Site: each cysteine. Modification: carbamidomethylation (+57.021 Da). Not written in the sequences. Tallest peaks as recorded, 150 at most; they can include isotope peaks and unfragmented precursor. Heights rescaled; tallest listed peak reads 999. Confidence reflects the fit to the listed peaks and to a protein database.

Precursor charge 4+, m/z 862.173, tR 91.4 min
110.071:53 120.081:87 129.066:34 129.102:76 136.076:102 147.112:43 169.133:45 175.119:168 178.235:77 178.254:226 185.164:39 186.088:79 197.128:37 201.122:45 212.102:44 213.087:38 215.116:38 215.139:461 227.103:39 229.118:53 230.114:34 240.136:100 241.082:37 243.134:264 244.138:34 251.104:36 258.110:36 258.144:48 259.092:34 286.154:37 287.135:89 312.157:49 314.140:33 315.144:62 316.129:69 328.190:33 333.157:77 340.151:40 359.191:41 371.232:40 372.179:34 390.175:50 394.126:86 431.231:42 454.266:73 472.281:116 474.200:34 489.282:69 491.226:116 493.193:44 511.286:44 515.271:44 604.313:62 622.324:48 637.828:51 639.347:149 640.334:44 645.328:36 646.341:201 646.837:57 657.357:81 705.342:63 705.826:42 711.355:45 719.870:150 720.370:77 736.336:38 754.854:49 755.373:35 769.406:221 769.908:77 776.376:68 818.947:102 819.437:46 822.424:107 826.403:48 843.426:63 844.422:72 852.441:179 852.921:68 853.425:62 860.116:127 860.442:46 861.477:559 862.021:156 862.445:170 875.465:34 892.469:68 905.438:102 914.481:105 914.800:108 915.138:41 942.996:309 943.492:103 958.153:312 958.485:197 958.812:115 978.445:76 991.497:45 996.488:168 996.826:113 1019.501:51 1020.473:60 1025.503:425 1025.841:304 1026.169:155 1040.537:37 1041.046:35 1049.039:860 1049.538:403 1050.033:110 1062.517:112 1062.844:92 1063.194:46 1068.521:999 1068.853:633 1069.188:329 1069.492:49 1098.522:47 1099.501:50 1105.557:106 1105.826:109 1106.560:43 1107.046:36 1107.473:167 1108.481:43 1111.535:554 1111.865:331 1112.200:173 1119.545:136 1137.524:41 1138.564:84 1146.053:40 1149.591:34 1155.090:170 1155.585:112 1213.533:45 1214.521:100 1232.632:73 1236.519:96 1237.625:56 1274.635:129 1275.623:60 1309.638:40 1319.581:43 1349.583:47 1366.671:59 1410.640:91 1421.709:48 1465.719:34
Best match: IEESDMYLRPDPDTFVVFPWRPHEGSVAR (prob. 0.99)
Formula: C156H229N41O46S; Backbone bonds with an ion: 20 of 28; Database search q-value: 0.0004; Order not fixed by the main ion series: P10-D11, P12-D13, P19-R21, H23-E24, G25-A28
Assignments: 1068.521 = y27^3; 1049.039 = y18^2; 1068.853 = y27^3 M+1; 1111.535 = y28^3; 215.139 = a2; 1025.503 = y26^3; 1049.538 = y18^2 M+1; 1111.865 = y28^3 M+1; 1069.188 = y27^3 M+2; 958.153 = y24^3; 942.996 = y16^2; 1025.841 = y26^3 M+1; 243.134 = b2; 769.406 = y13^2; 646.341 = y11^2; 958.485 = y24^3 M+1; 852.441 = y8; 1112.200 = y28^3 M+2; 1155.090 = y20^2; 996.488 = y25^3; 175.119 = y1; 1026.169 = y26^3 M+2; 719.870 = y12^2; 1274.635 = y11-NH3; 860.116 = y22^3; 958.812 = y24^3 M+2; 996.826 = y25^3 M+1; 1155.585 = y20^2 M+1; 1050.033 = y18^2 M+2; 822.424 = y21^3; 914.481 = y23^3; 943.492 = y16^2 M+1; 818.947 = y14^2; 136.076 = imm Y; 240.136 = int(SVA-H2O); 120.081 = imm F; 720.370 = y12^2 M+1; 769.908 = y13^2 M+1; 489.282 = y5; 892.469 = y15^2; 646.837 = y11^2 M+1; 110.071 = imm H; 637.828 = y11-NH3^2; 1069.492 = b18-NH3^2; 258.144 = int(SVA); 1421.709 = y12-NH3; 1349.583 = b11; 711.355 = y12-NH3^2; 991.497 = y9-NH3; 431.231 = y11^3; 1137.524 = b9; 1146.053 = y20-H2O^2; 213.087 = int(PD); 1040.537 = y18-NH3^2; 241.082 = int(EE-H2O); 1041.046 = y18-NH3^2 M+1; 755.373 = y7; 259.092 = int(EE); 244.138 = b2 M+1; 372.179 = b3
Likely co-fragmented peptide: DYDVIVDGVDNFPTR [z=2] - 394.126 = b3; 493.193 = b4; 705.342 = b6; 1020.473 = y9; 1119.545 = y10; 1232.632 = y11

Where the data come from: Organism(s): Moorella thermoacetica ATCC 39073. Sample details: strain: ATCC 39073. The proteins were cleaved with trypsin. Acquisition: HCD on Orbitrap Fusion Lumos.